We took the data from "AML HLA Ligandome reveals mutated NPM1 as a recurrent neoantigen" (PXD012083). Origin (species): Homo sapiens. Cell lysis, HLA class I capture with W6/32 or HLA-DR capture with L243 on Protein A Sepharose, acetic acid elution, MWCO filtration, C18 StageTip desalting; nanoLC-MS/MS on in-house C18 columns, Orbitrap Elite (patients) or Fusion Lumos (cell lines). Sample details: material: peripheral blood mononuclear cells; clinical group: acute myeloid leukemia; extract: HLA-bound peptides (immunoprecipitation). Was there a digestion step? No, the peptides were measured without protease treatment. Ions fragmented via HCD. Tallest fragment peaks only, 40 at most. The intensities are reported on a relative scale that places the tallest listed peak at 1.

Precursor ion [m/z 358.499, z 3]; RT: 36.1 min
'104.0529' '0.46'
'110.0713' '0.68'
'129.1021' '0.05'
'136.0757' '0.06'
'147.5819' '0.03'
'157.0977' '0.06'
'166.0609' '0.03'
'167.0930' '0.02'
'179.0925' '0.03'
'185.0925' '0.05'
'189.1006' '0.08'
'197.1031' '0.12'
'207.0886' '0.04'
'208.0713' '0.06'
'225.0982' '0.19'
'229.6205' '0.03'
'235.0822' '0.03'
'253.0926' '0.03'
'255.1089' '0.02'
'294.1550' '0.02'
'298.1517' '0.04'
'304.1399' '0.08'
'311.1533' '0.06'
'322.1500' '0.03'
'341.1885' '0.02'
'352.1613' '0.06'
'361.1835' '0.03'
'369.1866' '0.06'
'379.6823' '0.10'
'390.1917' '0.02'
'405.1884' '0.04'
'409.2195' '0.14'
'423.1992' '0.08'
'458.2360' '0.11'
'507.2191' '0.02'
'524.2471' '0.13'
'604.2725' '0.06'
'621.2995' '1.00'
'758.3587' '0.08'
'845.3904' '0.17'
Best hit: MPSHPDRAY (99%)
PTMs: none
Elemental formula: C46H68N14O14S
Intensity explained: 83%
Protein: Tumor necrosis factor ligand superfamily member 13 (TNFSF13, O75888)
Protein positions: 200-208
Organism: Homo sapiens
Neutral mass: 1072.475 Da
Stretches of unproven order: M1-P2, R7-Y9
Peak annotations:
m/z 104.0529: imm M
m/z 110.0713: imm H
m/z 136.0757: imm Y
m/z 157.0977: int PS-CO
m/z 185.0925: int PS
m/z 197.1031: int SH-CO
m/z 207.0886: int SH-H2O
m/z 225.0982: int SH
m/z 304.1399: int PSH-H2O
m/z 311.1533: y(5)^2+
m/z 322.1500: int PSH
m/z 369.1866: int PDR
m/z 379.6823: y(6)^2+
m/z 409.2195: y(3)
m/z 423.1992: y(7)^2+
m/z 507.2191: y(4)-NH3
m/z 524.2471: y(4)
m/z 604.2725: y(5)-NH3
m/z 621.2995: y(5)
m/z 758.3587: y(6)
m/z 845.3904: y(7)